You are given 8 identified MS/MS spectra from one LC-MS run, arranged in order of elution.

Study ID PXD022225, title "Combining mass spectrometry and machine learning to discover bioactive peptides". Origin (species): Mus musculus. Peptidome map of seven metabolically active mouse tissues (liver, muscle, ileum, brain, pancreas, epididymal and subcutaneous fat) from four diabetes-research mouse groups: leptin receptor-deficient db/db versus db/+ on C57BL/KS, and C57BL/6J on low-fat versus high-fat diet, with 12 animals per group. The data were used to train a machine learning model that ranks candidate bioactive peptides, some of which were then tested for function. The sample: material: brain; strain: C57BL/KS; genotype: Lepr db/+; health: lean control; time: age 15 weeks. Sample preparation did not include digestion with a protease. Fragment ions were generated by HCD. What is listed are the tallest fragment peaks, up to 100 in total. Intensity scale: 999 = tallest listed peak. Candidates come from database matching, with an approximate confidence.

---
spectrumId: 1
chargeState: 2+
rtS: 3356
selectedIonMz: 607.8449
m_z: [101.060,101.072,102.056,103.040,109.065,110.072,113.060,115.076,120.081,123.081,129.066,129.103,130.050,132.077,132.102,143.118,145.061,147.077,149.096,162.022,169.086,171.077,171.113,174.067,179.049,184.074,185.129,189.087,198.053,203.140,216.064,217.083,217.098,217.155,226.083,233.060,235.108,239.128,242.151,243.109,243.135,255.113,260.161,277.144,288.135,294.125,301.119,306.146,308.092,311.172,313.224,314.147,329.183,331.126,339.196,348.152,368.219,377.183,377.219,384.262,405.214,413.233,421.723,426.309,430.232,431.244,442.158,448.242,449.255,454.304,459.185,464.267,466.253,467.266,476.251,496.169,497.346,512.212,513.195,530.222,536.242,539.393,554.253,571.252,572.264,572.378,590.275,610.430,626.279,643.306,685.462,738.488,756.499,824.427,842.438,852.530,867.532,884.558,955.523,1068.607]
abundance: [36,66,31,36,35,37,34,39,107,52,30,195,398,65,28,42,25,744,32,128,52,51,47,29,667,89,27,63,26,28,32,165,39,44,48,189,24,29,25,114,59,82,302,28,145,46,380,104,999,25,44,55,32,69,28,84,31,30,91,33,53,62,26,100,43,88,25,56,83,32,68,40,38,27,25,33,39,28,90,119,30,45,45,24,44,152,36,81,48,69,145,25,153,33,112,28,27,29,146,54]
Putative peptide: TDNQAIKALLQ (99%)
Modifications: none
Calculated mass: 1213.6667 Da
Share of listed intensity explained: 39%
Ion assignments: 101.072 is immonium Q, 129.066 is y1-H2O, 130.050 is y1-NH3, 147.077 is y1, 189.087 is a2, 217.083 is b2, 242.151 is y2-H2O, 243.135 is y2-NH3, 260.161 is y2, 313.224 is internal-AIK, 314.147 is internal-NQA, 331.126 is b3, 384.262 is internal-AIKA, 421.723 is b8^2, 426.309 is internal-IKAL, 442.158 is b4-NH3, 459.185 is b4, 512.212 is b5-H2O, 513.195 is b5-NH3, 530.222 is b5, 572.378 is y5, 626.279 is b6-NH3, 643.306 is b6, 685.462 is y6, 756.499 is y7, 824.427 is b8-H2O, 842.438 is b8, 867.532 is y8-NH3, 884.558 is y8, 955.523 is b9, 1068.607 is b10

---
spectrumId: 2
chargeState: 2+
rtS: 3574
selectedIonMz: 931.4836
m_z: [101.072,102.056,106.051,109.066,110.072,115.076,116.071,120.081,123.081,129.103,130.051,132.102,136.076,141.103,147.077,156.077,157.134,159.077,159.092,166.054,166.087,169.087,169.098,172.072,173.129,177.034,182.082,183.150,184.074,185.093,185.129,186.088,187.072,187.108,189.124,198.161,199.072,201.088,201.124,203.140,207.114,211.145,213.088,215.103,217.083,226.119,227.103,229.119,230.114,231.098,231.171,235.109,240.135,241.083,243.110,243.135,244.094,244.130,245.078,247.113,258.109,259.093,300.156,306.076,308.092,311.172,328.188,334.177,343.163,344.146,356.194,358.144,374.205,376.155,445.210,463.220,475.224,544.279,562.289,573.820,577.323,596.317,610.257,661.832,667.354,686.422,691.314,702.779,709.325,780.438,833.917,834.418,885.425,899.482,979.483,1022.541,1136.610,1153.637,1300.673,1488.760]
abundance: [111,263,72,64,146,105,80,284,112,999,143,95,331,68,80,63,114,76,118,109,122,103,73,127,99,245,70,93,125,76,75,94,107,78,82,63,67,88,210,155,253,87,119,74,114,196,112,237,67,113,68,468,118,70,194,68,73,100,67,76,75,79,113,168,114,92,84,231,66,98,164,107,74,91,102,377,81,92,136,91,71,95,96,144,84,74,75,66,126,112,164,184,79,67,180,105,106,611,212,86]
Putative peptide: SFVEVM[Oxidation]PQNQKAIGNAL (99%)
Modifications: oxidation on M6
Calculated mass: 1860.9404 Da
Share of listed intensity explained: 38%
Ion assignments: 101.072 is immonium Q, 102.056 is immonium E, 120.081 is immonium F, 132.102 is y1, 185.129 is y2-H2O, 203.140 is y2, 207.114 is a2, 235.109 is b2, 243.110 is internal-GNA, 300.156 is y3-NH3, 328.188 is internal-VEV, 334.177 is b3, 356.194 is y4-H2O, 358.144 is internal-EVM[Oxidation]-H2O, 374.205 is y4, 376.155 is internal-EVM[Oxidation], 445.210 is b4-H2O, 463.220 is b4, 475.224 is internal-VEVM[Oxidation], 544.279 is b5-H2O, 562.289 is b5, 577.323 is y11^2, 596.317 is internal-PQNQK, 667.354 is internal-PQNQKA, 686.422 is y7, 691.314 is b6-H2O, 709.325 is b6, 899.482 is prec-CH4SO^2, 1136.610 is y11-NH3, 1153.637 is y11, 1300.673 is y12, 1488.760 is b13

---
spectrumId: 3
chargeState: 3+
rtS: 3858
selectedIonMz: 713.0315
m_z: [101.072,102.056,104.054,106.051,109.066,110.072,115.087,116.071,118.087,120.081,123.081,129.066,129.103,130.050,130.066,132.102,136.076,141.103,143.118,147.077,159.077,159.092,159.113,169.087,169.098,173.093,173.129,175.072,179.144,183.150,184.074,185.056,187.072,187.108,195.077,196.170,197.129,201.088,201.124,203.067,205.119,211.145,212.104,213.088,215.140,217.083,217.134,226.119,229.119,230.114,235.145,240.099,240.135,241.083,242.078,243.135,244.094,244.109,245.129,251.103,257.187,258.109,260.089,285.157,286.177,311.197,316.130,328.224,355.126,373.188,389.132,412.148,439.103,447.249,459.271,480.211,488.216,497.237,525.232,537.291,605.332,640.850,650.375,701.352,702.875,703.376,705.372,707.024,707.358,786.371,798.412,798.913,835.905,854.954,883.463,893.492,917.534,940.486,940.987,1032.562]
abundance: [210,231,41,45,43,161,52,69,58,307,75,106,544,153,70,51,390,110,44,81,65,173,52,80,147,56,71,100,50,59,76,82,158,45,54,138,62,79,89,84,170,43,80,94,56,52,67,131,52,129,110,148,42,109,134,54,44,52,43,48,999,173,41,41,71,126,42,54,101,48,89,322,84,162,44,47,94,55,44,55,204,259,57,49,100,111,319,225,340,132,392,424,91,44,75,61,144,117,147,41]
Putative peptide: QENGLWEAPQISCVPRRPG (90%)
Modifications: none
Calculated mass: 2136.0535 Da
Share of listed intensity explained: 35%
Ion assignments: 101.072 is a1, 102.056 is immonium E, 159.092 is immonium W, 173.093 is y2, 230.114 is a2, 240.099 is b2-H2O, 241.083 is b2-NH3, 258.109 is b2, 285.157 is internal-NGL, 355.126 is b3-NH3, 412.148 is b4-NH3, 525.232 is b5-NH3, 605.332 is y11^2, 640.850 is y12^2, 705.372 is y13^2, 707.024 is prec-H2O^3, 707.358 is prec-NH3^3, 798.412 is y14^2, 798.913 is y14^2 isotope, 854.954 is y15^2, 883.463 is y16^2, 940.486 is y17^2, 940.987 is y17^2 isotope

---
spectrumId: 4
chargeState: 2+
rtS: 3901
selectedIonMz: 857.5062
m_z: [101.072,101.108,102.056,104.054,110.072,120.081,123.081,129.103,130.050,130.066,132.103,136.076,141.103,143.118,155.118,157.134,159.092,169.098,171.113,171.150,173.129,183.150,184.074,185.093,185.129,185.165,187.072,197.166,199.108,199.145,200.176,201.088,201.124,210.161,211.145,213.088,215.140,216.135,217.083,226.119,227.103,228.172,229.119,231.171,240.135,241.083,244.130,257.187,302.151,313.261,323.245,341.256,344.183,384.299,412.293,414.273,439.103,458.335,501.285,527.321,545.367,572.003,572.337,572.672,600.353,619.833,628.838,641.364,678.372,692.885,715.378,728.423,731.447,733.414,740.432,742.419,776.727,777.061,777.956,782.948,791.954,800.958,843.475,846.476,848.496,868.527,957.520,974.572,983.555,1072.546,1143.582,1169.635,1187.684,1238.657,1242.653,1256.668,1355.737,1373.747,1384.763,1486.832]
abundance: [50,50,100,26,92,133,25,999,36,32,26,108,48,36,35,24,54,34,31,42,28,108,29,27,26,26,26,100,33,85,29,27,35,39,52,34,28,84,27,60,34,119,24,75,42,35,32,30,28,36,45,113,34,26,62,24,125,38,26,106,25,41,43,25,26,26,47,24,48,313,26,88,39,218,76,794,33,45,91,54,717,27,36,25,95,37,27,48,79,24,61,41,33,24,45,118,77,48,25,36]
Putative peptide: KVIADNVKDWSKVVL (99%)
Modifications: none
Calculated mass: 1712.9825 Da
Share of listed intensity explained: 56%
Ion assignments: 101.108 is a1, 132.103 is y1, 157.134 is internal-IA-CO, 159.092 is immonium W, 171.150 is internal-VV-CO, 185.129 is internal-IA, 187.072 is internal-AD, 199.145 is internal-VV, 200.176 is a2, 210.161 is b2-H2O, 211.145 is b2-NH3, 216.135 is internal-SK, 228.172 is b2, 231.171 is y2, 244.130 is internal-KD, 313.261 is a3, 323.245 is b3-H2O, 341.256 is b3, 384.299 is a4, 412.293 is b4, 414.273 is internal-SKVV, 458.335 is y4, 501.285 is internal-WSKV, 527.321 is b5, 545.367 is y5, 619.833 is b11-H2O^2, 628.838 is b11^2, 641.364 is b6, 678.372 is y12-H2O^2, 692.885 is b12^2, 731.447 is y6, 733.414 is b13-H2O^2, 740.432 is b7, 742.419 is b13^2, 782.948 is b14-H2O^2, 791.954 is b14^2, 846.476 is y7, 848.496 is prec-H2O^2, 868.527 is b8, 974.572 is y8, 983.555 is b9, 1169.635 is b10, 1187.684 is y10, 1238.657 is b11-H2O, 1256.668 is b11, 1355.737 is y12-H2O, 1373.747 is y12, 1384.763 is b12, 1486.832 is y13

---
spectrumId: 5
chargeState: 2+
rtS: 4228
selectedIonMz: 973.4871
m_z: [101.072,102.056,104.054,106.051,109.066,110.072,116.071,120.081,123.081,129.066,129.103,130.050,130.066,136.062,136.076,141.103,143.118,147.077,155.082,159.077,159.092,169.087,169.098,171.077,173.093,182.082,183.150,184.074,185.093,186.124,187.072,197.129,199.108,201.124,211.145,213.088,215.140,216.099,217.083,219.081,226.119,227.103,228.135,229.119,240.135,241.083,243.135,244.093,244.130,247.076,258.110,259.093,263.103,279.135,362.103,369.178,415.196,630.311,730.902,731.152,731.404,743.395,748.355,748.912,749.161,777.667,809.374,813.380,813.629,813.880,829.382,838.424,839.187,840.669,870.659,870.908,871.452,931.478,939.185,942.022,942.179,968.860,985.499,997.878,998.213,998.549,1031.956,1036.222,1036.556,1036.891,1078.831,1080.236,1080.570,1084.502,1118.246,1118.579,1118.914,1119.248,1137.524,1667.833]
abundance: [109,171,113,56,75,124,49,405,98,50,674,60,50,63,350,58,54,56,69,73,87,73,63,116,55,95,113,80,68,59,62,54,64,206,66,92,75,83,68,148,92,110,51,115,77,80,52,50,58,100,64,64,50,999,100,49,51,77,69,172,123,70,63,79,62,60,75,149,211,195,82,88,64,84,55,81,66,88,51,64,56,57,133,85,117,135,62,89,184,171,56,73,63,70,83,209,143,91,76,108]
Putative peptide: KADSDILQNPLAENGTPY (90%)
Modifications: none
Calculated mass: 1944.9429 Da
Share of listed intensity explained: 20%
Ion assignments: 101.072 is immonium Q, 102.056 is immonium E, 136.076 is immonium Y, 182.082 is y1, 279.135 is y2, 630.311 is b6, 743.395 is b7, 871.452 is b8, 985.499 is b9, 1667.833 is b16

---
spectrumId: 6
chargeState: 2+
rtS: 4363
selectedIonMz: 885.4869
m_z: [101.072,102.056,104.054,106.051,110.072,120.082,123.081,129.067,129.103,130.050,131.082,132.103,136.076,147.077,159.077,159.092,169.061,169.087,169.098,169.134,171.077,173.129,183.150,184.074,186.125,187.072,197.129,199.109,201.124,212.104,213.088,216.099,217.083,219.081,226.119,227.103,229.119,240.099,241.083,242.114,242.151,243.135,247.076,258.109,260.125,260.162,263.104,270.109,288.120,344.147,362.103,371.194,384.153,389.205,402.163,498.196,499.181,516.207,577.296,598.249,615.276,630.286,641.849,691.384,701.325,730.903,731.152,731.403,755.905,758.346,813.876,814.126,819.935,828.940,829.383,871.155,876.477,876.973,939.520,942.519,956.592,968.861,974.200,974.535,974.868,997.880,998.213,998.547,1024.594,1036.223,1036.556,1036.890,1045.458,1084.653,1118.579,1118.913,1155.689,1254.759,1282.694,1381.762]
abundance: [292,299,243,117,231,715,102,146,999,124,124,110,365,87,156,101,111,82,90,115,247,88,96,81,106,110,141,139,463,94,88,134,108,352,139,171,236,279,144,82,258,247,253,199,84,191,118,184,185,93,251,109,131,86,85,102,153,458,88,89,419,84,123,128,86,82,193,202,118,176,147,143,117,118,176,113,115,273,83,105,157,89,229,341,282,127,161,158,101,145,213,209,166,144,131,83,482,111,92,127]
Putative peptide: [Acetyl]-SGTNNVAQARKLVEQL (99%)
Modifications: acetylation on the N-terminus
Calculated mass: 1768.9432 Da
Share of listed intensity explained: 34%
Ion assignments: 101.072 is immonium Q, 102.056 is a1, 130.050 is b1, 132.103 is y1, 159.077 is a2, 169.061 is b2-H2O, 187.072 is b2, 242.151 is y2-H2O, 243.135 is y2-NH3, 260.125 is a3, 260.162 is y2, 270.109 is b3-H2O, 288.120 is b3, 371.194 is y3-H2O, 384.153 is b4-H2O, 389.205 is y3, 402.163 is b4, 498.196 is b5-H2O, 499.181 is b5-NH3, 516.207 is b5, 598.249 is b6-NH3, 615.276 is b6, 641.849 is b12^2, 691.384 is b13^2, 755.905 is b14^2, 819.935 is b15^2, 876.477 is prec-H2O^2, 876.973 is prec-NH3^2, 956.592 is y8, 1084.653 is y9, 1155.689 is y10, 1254.759 is y11, 1282.694 is b12, 1381.762 is b13

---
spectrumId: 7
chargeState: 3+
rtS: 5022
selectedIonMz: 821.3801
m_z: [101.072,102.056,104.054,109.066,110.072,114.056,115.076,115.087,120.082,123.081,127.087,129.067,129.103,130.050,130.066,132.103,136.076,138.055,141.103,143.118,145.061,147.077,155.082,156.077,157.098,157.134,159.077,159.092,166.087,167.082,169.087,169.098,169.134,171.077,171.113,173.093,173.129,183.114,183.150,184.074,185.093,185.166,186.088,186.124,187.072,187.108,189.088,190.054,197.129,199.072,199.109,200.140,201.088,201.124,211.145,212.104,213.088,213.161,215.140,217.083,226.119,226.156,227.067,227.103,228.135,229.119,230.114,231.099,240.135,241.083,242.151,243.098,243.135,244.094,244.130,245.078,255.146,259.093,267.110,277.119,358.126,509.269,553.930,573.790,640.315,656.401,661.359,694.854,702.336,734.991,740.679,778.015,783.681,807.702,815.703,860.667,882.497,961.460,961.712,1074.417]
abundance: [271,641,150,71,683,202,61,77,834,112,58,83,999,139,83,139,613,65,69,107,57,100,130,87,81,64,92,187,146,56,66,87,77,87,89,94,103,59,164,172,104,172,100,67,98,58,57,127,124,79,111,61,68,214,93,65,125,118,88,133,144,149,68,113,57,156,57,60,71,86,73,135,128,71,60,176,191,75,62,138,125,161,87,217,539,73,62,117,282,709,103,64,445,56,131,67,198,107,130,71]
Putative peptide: [Acetyl]-AEDADMRNELEEMQRRADQL (90%)
Modifications: acetylation on the N-terminus
Calculated mass: 2461.0962 Da
Share of listed intensity explained: 19%
Ion assignments: 101.072 is immonium Q, 102.056 is immonium E, 104.054 is immonium M, 114.056 is b1, 132.103 is y1, 242.151 is y2-H2O, 243.098 is b2, 243.135 is y2-NH3, 358.126 is b3, 509.269 is y8^2, 573.790 is y9^2, 694.854 is y11^2, 702.336 is y17^3, 740.679 is y18^3, 815.703 is prec-NH3^3, 1074.417 is b9

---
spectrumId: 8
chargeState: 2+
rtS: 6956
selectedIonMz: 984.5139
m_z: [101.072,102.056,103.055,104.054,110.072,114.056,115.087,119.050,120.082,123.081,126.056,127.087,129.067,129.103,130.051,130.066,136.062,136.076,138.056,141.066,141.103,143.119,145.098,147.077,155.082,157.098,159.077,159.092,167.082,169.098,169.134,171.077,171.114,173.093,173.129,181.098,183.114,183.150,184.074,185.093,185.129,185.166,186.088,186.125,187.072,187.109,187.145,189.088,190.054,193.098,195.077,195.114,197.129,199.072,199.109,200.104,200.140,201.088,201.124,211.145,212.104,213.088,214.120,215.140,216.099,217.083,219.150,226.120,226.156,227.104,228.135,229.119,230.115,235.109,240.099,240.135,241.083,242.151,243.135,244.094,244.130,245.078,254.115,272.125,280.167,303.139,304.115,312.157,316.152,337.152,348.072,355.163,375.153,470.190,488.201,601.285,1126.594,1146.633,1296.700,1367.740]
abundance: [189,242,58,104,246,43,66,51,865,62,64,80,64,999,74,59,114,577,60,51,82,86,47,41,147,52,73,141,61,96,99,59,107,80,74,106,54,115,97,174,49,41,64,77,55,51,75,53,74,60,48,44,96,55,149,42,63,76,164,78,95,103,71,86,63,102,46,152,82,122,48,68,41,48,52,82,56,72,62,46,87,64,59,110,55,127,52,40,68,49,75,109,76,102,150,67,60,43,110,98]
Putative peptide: [Acetyl]-AASTDIAGLEESFRKFAI (90%)
Modifications: acetylation on the N-terminus
Calculated mass: 1967.0000 Da
Share of listed intensity explained: 25%
Ion assignments: 102.056 is immonium E, 114.056 is b1, 120.082 is immonium F, 157.098 is a2, 167.082 is b2-H2O, 185.093 is b2, 185.129 is y2-H2O, 242.151 is internal-IAG, 244.130 is a3, 254.115 is b3-H2O, 272.125 is b3, 304.115 is internal-STD, 355.163 is b4-H2O, 375.153 is internal-ASTD, 470.190 is b5-H2O, 488.201 is b5, 601.285 is b6, 1126.594 is y9, 1296.700 is y11, 1367.740 is y12